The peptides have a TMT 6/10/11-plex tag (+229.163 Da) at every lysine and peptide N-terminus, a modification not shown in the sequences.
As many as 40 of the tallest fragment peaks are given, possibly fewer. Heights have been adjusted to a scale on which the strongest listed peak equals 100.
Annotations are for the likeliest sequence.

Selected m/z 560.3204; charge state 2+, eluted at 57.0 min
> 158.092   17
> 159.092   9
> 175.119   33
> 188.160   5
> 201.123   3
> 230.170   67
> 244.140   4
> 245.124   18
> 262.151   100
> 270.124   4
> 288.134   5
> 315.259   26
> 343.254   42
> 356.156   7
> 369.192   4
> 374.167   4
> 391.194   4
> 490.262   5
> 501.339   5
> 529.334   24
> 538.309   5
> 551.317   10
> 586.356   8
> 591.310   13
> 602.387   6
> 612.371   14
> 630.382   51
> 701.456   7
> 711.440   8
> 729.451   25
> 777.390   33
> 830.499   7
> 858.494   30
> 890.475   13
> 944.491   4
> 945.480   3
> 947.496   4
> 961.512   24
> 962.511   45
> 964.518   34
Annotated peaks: 175.119 is y1, 262.151 is y2, 391.194 is y3, 490.262 is y4, 591.310 is y5, 777.390 is y6, 343.254 is b1, 529.334 is b2, 630.382 is b3, 729.451 is b4, 858.494 is b5, 158.092 is y1-NH3, 244.140 is y2-H2O, 245.124 is y2-NH3, 374.167 is y3-NH3, 612.371 is b3-H2O, 711.440 is b4-H2O, 315.259 is a1, 501.339 is a2, 602.387 is a3, 701.456 is a4, 830.499 is a5, 551.317 is parent-H2O^2, 201.123 is internal TV, 270.124 is internal WT-H2O, 288.134 is internal WT, 159.092 is imm(W), 230.170 is intact tag
Proposed peptide: LWTVESR, probability 99%
Mods: only the fixed ones | Elemental formula: C48[13C]4H83N12[15N]O14 | Error: -2.2 ppm | Observed mass: 1118.626 Da | Order not shown by the fragments: none

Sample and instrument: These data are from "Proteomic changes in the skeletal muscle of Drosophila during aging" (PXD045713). Sample species: Drosophila melanogaster. Experimental condition: run type: fraction series; strain: w1118; material: thorax (skeletal muscle), male; mixed conditions: age 1 week and 8 weeks; fraction: 5. Protease for the digest: trypsin. The mass spectrometer used was Orbitrap Fusion, with HCD as the fragmentation method.